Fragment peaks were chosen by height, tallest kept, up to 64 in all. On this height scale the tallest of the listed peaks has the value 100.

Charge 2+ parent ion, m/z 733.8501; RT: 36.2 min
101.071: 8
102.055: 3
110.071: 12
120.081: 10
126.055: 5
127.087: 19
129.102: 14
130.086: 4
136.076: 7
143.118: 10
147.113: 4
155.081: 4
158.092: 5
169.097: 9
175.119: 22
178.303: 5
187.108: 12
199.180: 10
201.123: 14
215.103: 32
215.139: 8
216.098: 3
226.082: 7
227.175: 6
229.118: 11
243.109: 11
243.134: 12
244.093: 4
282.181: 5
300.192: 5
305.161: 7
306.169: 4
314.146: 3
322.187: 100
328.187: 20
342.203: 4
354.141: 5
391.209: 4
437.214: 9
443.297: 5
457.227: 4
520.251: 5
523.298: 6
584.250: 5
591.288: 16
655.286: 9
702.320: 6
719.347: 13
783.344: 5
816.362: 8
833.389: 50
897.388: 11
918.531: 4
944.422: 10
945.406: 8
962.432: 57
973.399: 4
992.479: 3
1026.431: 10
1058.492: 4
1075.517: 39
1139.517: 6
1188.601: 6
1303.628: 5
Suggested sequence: VDILENQAM(ox)DFR
Confidence in the match: 0.99
Mods: oxidation on M9 | Elemental formula: C62H99N17O22S | Mass error: -1.0 ppm | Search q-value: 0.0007 | Measured neutral mass: 1465.686 Da | Order not shown by the fragments: V1-D2
Matched peaks:
imm(Q)	101.071
imm(E)	102.055
imm(F)	120.081
y1-NH3	158.092
y1	175.119
a2	187.108
b2	215.103
a3	300.192
y2-NH3	305.161
internal-NQA	314.146
y2	322.187
b3	328.187
internal-DIL	342.203
y3	437.214
y4-CH4SO	520.251
y4	584.250
y5-CH4SO	591.288
y5	655.286
y6-CH4SO	719.347
y6	783.344
y7-CH4SO	833.389
y7	897.388
y8-CH4SO	962.432
y8	1026.431
y9-CH4SO	1075.517
y9	1139.517
y10-CH4SO	1188.601
y11-CH4SO	1303.628

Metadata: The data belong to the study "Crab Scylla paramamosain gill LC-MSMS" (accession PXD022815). Taxonomy: Scylla paramamosain. Protein digestion was performed with trypsin. Precursors were fragmented using HCD; instrument: Orbitrap Fusion Lumos.